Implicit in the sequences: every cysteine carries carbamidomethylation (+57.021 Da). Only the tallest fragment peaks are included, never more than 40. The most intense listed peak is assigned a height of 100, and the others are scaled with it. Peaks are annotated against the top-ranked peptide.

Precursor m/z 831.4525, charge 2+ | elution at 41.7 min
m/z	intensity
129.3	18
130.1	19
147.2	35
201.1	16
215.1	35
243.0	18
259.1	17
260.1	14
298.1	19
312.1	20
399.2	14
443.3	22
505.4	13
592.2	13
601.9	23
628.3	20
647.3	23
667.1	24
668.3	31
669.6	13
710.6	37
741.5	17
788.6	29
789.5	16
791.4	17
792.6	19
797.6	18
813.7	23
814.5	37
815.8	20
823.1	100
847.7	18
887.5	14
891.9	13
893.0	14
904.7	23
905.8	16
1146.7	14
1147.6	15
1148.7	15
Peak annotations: 147.2 (y1 +K) | 791.4 (y7) | 904.7 (y8 +I) | 1146.7 (y10 +NK) | 667.1 (y12^2+ +SV) | 710.6 (y13^2+ +S) | 243.0 (b2 +EI) | 601.9 (b11^2+) | 130.1 (y1-NH3) | 443.3 (y4-NH3) | 887.5 (y8-NH3) | 312.1 (b3-H2O) | 399.2 (b4-H2O) | 741.5 (b7-NH3) | 215.1 (a2) | 905.8 (y8 isotope)
Call: EISSVNKITETEALK, 0.99
Modified residues: none; Molecular formula: C71H124N18O27; Theoretical neutral mass: 1660.8883 Da; Precursor error: +1.3 ppm; Explained intensity: 39%; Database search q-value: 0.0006; From protein: CarD family transcriptional regulator (BK022_12415, A0A1S1P0B5); Position in protein: 150-164; Species: Methylorubrum extorquens; Observed mass: 1660.890 Da; Residues whose order the peaks leave open: E1-I2, S4-V5, N6-K7, T9-T11, E12-L14

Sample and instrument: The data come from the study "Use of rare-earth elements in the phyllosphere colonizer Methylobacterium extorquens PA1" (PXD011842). Sampled organism(s): Methylorubrum extorquens PA1. Conditions of this sample: strain: PA1; material: bacterial cells. Enzyme: trypsin. MS2 spectra: HCD, acquired on Orbitrap Fusion. Fragment m/z values are accurate only to about 0.5.